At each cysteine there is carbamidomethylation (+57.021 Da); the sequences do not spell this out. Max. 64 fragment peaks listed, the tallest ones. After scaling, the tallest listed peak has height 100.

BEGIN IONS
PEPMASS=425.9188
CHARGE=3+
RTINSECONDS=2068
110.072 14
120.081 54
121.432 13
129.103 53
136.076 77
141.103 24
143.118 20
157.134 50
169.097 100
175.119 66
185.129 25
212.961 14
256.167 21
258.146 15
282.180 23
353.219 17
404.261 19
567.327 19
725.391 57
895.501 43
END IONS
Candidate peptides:
  VPAIAVSAYTKR, probability 90%
Modified residues: none
Precursor error: -0.1 ppm
Matched intensity: 49%
Bonds covered: 5 of 11
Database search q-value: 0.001
Observed mass: 1274.735 Da
Peak labels: imm(Y) at 136.076, y1 at 175.119, internal-AIA at 256.167, internal-AVS at 258.146, internal-PAI at 282.180, internal-PAIA at 353.219, y3 at 404.261, y4 at 567.327, y6 at 725.391, y8 at 895.501

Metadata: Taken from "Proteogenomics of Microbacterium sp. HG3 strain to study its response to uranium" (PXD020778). The sample was sourced from Microbacterium sp. Sample conditions: strain: HG3. The proteins had been digested by trypsin. Spectra were acquired on Q Exactive HF.